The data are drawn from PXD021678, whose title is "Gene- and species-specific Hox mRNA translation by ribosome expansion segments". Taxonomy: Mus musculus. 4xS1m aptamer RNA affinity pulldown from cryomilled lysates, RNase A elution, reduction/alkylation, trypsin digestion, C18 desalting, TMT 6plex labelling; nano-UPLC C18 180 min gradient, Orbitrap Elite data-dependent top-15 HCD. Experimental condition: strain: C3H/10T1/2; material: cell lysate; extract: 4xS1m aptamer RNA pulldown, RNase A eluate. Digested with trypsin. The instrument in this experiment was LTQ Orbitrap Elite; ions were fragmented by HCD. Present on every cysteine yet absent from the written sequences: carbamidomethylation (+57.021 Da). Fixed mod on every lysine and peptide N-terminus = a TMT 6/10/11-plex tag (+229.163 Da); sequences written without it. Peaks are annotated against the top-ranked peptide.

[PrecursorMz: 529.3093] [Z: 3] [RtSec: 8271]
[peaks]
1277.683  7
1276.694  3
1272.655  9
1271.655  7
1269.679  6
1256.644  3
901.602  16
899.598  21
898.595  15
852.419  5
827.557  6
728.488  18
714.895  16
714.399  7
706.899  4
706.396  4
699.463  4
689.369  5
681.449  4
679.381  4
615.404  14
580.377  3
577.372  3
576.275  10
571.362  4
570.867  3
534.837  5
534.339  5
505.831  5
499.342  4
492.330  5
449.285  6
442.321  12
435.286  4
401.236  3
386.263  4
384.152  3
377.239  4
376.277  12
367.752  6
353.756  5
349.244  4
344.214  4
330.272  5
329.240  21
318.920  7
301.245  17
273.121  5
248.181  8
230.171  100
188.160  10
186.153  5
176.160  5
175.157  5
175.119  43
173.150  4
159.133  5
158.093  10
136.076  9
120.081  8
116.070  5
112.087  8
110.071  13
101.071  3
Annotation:
y1 +R	175.12
y5	576.28
y6 +L	689.37
y7 +Y	852.42
b1 +F	377.24
b2++ +K	367.75
b3++ +Y	449.29
b4++ +L	505.83
b5++ +G	534.34
b8++ +TQD	706.40
y1-NH3	158.09
y2-NH3	273.12
a1	349.24
Imm-Q	101.07
Imm-R-NH3	112.09
Imm-F	120.08
Imm-Y	136.08
whole tag	230.17
b5++ isotope	534.84
b8++ isotope	706.90
Match: FKYLGTQDR, probability 99%
Mods: only the fixed ones | Monoisotopic mass: 1584.9030 Da | Cleavages seen: 6 of 8 | Protein match: Zinc finger CCCH-type antiviral protein 1 (Zc3hav1, Q3UPF5) | Position in protein: 294-302 | Organism: Mus musculus | Neutral mass: 1584.906 Da | Residues the ladder does not order: T6-D8